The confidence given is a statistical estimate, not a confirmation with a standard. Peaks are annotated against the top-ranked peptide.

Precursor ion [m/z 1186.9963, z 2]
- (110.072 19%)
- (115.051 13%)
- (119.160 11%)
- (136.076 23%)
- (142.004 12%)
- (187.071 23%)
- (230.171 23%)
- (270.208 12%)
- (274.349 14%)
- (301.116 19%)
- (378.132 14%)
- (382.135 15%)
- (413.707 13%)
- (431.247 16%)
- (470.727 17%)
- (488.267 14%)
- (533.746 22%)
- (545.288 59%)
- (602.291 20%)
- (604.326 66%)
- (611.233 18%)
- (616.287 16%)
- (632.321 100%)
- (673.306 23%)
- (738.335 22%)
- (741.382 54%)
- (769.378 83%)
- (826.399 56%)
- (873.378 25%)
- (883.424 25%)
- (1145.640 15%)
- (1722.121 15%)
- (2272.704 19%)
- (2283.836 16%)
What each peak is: b6 (632.321); b7 (769.378); a6 (604.326); b5 (545.288); b8 (826.399); a7 (741.382); b9 (883.424); tag ion (230.171); imm Y (136.076); b15++ (673.306); GE internal (187.071); GGGE internal (301.116); imm H (110.072); y6 (611.233); b3 (431.247); b13++ (616.287); b4 (488.267); GG internal (115.051)
Proposed sequence: [TMT6plex]-GGSGGSHGGGSGFGGESGGSYGGGEE 90%
Modifications: a TMT 6/10/11-plex tag on the N-terminus
Formula: C92[13C]4H138N29[15N]O41
Theoretical neutral mass: 2371.9740 Da
Precursor mass error: +1.7 ppm
Intensity explained: 71%
Backbone bonds with an ion: 10 of 25
Source protein: Keratin, type I cytoskeletal 9 (KRT9, P35527)
Position in protein: 580-605
Termini: one end was not made by the enzyme
Order not fixed by the main ion series: G1-S3, G10-F13, E16-S20, Y21-E26

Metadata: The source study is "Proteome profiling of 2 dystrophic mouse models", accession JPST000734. organism=Mus musculus. Conditions of this sample: strain: C57BL/6 background; material: tibialis anterior muscle; health: mixed: healthy and Duchenne muscular dystrophy models; multiplexed genotypes: wild type, mdx, mdx52 (3 mice each); fraction: IEF fraction 42. Digest: trypsin. The measurements used Q Exactive as the mass spectrometer and HCD for fragmentation.